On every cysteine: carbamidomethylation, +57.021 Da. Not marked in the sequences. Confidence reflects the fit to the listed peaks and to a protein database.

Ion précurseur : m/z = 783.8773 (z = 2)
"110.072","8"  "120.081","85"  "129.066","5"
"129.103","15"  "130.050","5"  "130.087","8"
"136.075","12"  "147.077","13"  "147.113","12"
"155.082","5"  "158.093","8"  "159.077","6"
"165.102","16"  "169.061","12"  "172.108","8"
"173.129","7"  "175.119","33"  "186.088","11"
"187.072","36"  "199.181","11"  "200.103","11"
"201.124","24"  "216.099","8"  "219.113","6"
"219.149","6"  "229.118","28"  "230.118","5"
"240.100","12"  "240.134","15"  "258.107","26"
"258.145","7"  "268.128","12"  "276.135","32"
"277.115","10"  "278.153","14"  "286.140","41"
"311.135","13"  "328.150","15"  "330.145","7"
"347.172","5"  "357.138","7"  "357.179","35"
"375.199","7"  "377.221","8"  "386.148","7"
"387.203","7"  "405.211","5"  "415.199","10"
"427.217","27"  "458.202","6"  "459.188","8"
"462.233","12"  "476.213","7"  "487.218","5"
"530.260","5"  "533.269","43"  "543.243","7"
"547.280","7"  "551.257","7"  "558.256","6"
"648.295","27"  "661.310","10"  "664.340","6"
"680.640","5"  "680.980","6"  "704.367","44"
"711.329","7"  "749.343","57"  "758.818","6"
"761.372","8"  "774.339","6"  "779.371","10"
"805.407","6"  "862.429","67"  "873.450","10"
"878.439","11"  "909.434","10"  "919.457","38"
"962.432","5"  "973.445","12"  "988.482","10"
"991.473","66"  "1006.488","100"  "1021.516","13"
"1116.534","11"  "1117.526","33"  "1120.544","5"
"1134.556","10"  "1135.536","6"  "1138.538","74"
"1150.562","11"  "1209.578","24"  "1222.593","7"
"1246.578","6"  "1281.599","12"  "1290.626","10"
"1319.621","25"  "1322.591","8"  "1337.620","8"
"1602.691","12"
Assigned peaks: 147.11 [y1 +K], 278.15 [y2 +M], 377.22 [y3 +V], 704.37 [y6 +PTE], 805.41 [y7 +T], 862.43 [y8 +G], 919.46 [y9 +G], 1006.49 [y10 +S], 1134.56 [y11 +Q], 187.07 [b2 +EG], 286.14 [b3 +V], 648.30 [b6 +FQS], 129.10 [y1-H2O], 130.09 [y1-NH3], 988.48 [y10-H2O], 1116.53 [y11-H2O], 1117.53 [y11-NH3], 169.06 [b2-H2O], 268.13 [b3-H2O], 415.20 [b4-H2O], 159.08 [a2], 258.15 [a3], 216.10 [int(GGT)], 328.15 [int(PTE)], 357.18 [int(GTPT)], 427.22 [int(PTEV)], 462.23 [int(VFQS)], 558.26 [int(PTEVM)], 120.08 [immonium F]
Shortlist:
1) EGVFQSGGTPTEVMK	confident
Modifications: none; Matched intensity: 43%; Species: Sordaria macrospora; Neutral mass: 1565.740 Da; Residues whose order the peaks leave open: E1-G2, P10-E12

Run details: Sampled organism(s): Sordaria macrospora. The study establishes TurboID-based proximity labeling (BioID) in the filamentous fungus Sordaria macrospora, using the STRIPAK complex interactor SCI1 as bait. Four biological replicates of a deletion strain complemented with SCI1-TurboID and four of a control strain expressing free TurboID were biotin-boosted, and biotinylated proteins were affinity-enriched and quantified label-free. Digestion was done with trypsin. Instrument = Q Exactive HF. Charge deconvolution was applied to those fragments whose charge was readable.